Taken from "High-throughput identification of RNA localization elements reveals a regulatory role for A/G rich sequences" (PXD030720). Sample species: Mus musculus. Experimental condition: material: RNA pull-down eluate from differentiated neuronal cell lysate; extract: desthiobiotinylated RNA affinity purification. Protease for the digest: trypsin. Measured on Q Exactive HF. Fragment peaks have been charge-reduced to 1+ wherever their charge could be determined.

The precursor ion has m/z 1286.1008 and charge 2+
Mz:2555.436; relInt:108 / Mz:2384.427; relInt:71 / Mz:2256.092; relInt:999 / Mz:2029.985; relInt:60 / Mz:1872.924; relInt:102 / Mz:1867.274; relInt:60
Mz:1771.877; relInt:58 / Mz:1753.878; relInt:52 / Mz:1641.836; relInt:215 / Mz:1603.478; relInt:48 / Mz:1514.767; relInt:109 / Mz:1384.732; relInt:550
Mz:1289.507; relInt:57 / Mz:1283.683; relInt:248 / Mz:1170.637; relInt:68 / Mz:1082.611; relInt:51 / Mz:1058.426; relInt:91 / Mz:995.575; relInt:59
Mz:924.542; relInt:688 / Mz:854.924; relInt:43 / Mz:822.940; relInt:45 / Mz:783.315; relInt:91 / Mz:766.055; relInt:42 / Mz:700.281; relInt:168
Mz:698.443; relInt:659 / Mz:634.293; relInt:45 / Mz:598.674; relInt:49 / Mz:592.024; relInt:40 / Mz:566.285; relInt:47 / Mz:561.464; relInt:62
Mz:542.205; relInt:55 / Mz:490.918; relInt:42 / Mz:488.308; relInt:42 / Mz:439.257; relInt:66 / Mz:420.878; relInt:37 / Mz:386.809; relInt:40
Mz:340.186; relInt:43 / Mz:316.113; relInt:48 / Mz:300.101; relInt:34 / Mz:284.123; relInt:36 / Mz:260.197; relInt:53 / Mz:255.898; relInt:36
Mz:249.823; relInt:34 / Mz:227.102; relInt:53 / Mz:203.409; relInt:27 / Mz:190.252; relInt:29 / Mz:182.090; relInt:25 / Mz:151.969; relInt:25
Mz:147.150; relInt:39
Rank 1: AEDPEGTTEQETGGSSAPEPLEVIK
Probability: 99%
Other possibilities: nothing close
Modified residues: none
Chemical formula: C107H171N27O46
Theoretical neutral mass: 2570.1872 Da
Precursor error: -0.0 ppm
Protein: Kelch domain-containing protein 4 (Klhdc4, Q921I2)
Protein positions: 362-386
Taxon: Mus musculus
Residues whose order the peaks leave open: A1-D3, P4-E5, G6-T7, T8-E9, G13-S15, P18-E19, P20-L21, E22-V23, I24-K25
What each peak is:
Mz:2555.436; relInt:108; label:unknown / Mz:2384.427; relInt:71; label:unknown / Mz:2256.092; relInt:999; label:y22 / Mz:2029.985; relInt:60; label:y20 / Mz:1872.924; relInt:102; label:unknown / Mz:1867.274; relInt:60; label:unknown
Mz:1771.877; relInt:58; label:unknown / Mz:1753.878; relInt:52; label:unknown / Mz:1641.836; relInt:215; label:y16 / Mz:1603.478; relInt:48; label:unknown / Mz:1514.767; relInt:109; label:unknown / Mz:1384.732; relInt:550; label:y14
Mz:1289.507; relInt:57; label:unknown / Mz:1283.683; relInt:248; label:y13 / Mz:1170.637; relInt:68; label:unknown / Mz:1082.611; relInt:51; label:y10 / Mz:1058.426; relInt:91; label:b10 / Mz:995.575; relInt:59; label:y9
Mz:924.542; relInt:688; label:y8 / Mz:854.924; relInt:43; label:unknown / Mz:822.940; relInt:45; label:unknown / Mz:783.315; relInt:91; label:b8-H2O / Mz:766.055; relInt:42; label:unknown / Mz:700.281; relInt:168; label:b7
Mz:698.443; relInt:659; label:y6 / Mz:634.293; relInt:45; label:unknown / Mz:598.674; relInt:49; label:unknown / Mz:592.024; relInt:40; label:unknown / Mz:566.285; relInt:47; label:PEPLE internal / Mz:561.464; relInt:62; label:unknown
Mz:542.205; relInt:55; label:b5 / Mz:490.918; relInt:42; label:unknown / Mz:488.308; relInt:42; label:y4 / Mz:439.257; relInt:66; label:PLEV internal / Mz:420.878; relInt:37; label:unknown / Mz:386.809; relInt:40; label:unknown
Mz:340.186; relInt:43; label:EPL internal / Mz:316.113; relInt:48; label:b3 / Mz:300.101; relInt:34; label:unknown / Mz:284.123; relInt:36; label:PEG internal / Mz:260.197; relInt:53; label:y2 / Mz:255.898; relInt:36; label:unknown
Mz:249.823; relInt:34; label:unknown / Mz:227.102; relInt:53; label:PE internal / Mz:203.409; relInt:27; label:unknown / Mz:190.252; relInt:29; label:unknown / Mz:182.090; relInt:25; label:unknown / Mz:151.969; relInt:25; label:unknown
Mz:147.150; relInt:39; label:unknown